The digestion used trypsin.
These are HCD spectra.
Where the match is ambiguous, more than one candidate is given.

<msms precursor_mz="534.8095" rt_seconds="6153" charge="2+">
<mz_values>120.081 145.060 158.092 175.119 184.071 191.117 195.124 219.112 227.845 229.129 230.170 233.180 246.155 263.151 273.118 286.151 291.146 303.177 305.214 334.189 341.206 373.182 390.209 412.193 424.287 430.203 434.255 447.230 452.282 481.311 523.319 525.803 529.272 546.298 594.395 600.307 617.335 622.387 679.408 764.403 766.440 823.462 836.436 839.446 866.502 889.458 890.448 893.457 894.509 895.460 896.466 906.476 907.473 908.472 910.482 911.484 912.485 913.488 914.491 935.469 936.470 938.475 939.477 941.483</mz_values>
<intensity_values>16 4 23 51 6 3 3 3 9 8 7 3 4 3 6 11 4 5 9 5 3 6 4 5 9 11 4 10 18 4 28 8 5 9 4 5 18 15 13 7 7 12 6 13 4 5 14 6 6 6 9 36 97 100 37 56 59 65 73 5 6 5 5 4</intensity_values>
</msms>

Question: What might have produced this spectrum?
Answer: [TMTpro]-FAVGSGAR
Assignment confidence: 99%
Other possibilities: nothing close

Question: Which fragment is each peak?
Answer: 175.12 y1, 246.16 y2, 303.18 y3, 390.21 y4, 447.23 y5, 546.30 y6, 617.34 y7, 452.28 b1, 523.32 b2, 622.39 b3, 679.41 b4, 766.44 b5, 823.46 b6, 158.09 y1-NH3, 229.13 y2-NH3, 286.15 y3-NH3, 373.18 y4-NH3, 430.20 y5-NH3, 529.27 y6-NH3, 600.31 y7-NH3, 424.29 a1, 594.40 a3, 525.80 precursor-H2O^2+, 273.12 GSGA internal, 120.08 imm. F, 305.21 whole tag

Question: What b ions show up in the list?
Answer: b1, b2, b3, b4, b5 and b6.

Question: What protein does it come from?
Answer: Actin-related protein 2/3 complex subunit 1A (ARPC1A, Q92747), residues 111 to 118.